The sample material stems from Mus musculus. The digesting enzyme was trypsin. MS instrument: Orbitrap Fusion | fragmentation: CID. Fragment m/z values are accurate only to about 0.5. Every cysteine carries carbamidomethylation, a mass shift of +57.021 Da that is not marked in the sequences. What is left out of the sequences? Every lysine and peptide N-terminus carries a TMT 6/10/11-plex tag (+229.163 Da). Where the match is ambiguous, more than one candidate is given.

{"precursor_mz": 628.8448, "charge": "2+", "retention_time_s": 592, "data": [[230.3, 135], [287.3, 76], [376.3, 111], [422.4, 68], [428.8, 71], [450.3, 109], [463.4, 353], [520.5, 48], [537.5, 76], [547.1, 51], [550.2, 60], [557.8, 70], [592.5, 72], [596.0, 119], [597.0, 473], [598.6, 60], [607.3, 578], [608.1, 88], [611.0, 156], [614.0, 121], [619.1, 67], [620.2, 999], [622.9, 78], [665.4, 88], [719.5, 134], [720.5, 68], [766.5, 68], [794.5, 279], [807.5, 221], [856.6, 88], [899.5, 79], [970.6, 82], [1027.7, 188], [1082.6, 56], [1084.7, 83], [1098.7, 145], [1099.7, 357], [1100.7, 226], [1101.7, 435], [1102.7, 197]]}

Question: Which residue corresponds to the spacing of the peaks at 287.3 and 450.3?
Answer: Measured gap 163.0 versus residue mass 163.1: a match to tyrosine (Y).

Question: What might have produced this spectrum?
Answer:
  GYSQESK (99%)

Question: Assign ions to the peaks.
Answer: 287.3 b1, 376.3 y1, 422.4 a2, 450.3 b2, 463.4 y2, 537.5 b3, 592.5 y3, 620.2 p-H2O 2+, 665.4 b4, 766.5 a5, 794.5 b5, 807.5 y5, 970.6 y6

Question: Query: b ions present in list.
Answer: b1, b2, b3, b4 and b5.

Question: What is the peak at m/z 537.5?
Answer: The annotation at m/z 537.5 is b3, which stands for the first 3 residues (GYS), charge 1+.

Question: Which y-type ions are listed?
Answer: y1, y2, y3, y5 and y6.

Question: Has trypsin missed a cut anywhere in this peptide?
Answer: No missed cleavages.